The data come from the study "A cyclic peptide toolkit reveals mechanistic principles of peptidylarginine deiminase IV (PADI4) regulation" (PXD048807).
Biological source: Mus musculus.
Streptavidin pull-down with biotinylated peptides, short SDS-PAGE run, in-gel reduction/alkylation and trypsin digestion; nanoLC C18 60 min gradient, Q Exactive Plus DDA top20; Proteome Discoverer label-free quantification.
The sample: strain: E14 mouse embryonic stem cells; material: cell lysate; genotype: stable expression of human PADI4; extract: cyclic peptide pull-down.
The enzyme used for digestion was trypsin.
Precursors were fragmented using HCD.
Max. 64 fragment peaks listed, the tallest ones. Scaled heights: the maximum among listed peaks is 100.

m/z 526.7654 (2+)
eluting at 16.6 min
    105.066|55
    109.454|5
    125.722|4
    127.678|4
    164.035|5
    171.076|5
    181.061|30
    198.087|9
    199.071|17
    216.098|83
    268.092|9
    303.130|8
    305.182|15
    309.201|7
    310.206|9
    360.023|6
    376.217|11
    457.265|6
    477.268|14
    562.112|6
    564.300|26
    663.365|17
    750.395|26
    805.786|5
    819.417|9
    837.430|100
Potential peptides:
1. SQSSVSTAGTK (99%)
Modifications: none
Molecular formula: C41H73N13O19
Theoretical neutral mass: 1051.5146 Da
From protein: DNA topoisomerase 2-alpha (Top2a, Q01320)
Taxon: Mus musculus
Measured neutral mass: 1051.516 Da
Residues whose order the peaks leave open: S1-Q2, G9-K11
Ion assignments: 198.087 b2-H2O; 199.071 b2-NH3; 216.098 b2; 303.130 b3; 305.182 y3; 376.217 y4; 477.268 y5; 564.300 y6; 663.365 y7; 750.395 y8; 819.417 y9-H2O; 837.430 y9